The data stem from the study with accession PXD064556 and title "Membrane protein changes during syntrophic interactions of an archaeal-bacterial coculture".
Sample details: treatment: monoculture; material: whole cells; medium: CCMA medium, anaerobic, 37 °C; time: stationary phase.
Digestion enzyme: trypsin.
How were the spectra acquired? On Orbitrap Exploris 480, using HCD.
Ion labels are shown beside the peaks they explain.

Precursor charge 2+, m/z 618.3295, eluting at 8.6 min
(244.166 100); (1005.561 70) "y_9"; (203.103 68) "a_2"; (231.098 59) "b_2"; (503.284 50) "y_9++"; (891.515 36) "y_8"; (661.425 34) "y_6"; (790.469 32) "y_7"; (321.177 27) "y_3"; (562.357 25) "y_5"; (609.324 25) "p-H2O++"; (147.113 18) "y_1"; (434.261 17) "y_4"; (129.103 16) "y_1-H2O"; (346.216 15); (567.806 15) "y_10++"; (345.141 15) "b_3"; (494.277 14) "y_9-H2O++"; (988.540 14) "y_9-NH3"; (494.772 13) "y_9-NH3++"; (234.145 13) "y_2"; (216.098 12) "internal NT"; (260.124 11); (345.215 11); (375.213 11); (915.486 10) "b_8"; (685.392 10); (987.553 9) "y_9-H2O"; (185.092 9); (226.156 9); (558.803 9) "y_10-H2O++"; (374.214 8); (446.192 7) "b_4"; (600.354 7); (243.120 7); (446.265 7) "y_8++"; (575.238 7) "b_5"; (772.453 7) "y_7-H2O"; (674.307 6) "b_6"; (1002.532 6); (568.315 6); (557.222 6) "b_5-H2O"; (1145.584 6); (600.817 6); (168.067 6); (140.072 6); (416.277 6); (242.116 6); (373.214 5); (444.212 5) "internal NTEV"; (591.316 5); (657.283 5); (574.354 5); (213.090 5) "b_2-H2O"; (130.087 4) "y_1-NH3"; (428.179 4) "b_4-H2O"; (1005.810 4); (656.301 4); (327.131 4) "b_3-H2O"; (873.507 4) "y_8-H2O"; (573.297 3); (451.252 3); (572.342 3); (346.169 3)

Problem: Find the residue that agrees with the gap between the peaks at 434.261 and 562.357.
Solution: A difference of 128.096 is observed; it matches lysine (K), residue mass 128.095.

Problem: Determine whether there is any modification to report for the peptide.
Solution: No.

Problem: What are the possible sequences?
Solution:
1) TENTEVKISSK (99%)

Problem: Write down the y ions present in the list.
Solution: y1, y2, y3, y4, y5, y6, y7, y8, y9 and y10.

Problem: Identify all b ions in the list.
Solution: b2, b3, b4, b5, b6 and b8.